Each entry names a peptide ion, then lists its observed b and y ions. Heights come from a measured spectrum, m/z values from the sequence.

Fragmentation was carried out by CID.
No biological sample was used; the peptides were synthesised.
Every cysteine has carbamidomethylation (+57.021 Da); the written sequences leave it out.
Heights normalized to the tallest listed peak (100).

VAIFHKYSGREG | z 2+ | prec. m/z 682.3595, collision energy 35
284.197 7 b3
361.183 1 y3
398.701 5 y7 2+
418.204 11 y4
430.245 3 b7 2+
431.265 5 b4
467.230 34 y8 2+
502.272 1 b9 2+
505.237 27 y5
540.765 59 y9 2+
568.324 44 b5
580.322 26 b10 2+
597.307 71 y10 2+
632.825 37 y11 2+
644.844 20 b11 2+
668.300 83 y6
696.419 25 b6
796.395 100 y7
859.482 11 b7
933.454 68 y8
946.515 7 b8
1003.536 2 b9
1080.522 21 y9
1193.606 4 y10
1264.643 1 y11

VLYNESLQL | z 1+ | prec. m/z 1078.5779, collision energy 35
490.266 2 b4
589.319 6 y5
619.309 14 b5
703.362 11 y6
706.341 12 b6
819.425 56 b7
866.425 17 y7
947.483 100 b8

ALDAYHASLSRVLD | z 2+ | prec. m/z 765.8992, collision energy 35
247.129 2 y2
300.155 5 b3
346.197 2 y3
371.193 4 b4
371.680 4 b7 2+
395.227 1 y7 2+
415.196 2 b8 2+
430.745 2 y8 2+
499.275 12 y9 2+
502.298 14 y4
515.254 2 b10 2+
534.256 14 b5
580.807 6 y10 2+
589.330 16 y5
593.304 44 b11 2+
616.325 19 y11 2+
642.838 90 b12 2+
671.315 19 b6
673.839 21 y12 2+
699.380 100 b13 2+
702.414 18 y6
730.381 11 y13 2+
742.352 22 b7
789.446 32 y7
829.384 6 b8
860.484 37 y8
942.468 6 b9
997.543 34 y9
1029.500 3 b10
1160.606 9 y10
1185.601 3 b11
1231.643 1 y11
1284.670 2 b12
1346.670 2 y12

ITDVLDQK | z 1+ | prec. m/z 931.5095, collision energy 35
275.171 18 y2
330.166 16 b3
390.198 39 y3
429.234 39 b4
503.282 48 y4
542.318 24 b5
602.351 100 y5
657.345 51 b6
717.378 42 y6
785.404 37 b7
818.425 13 y7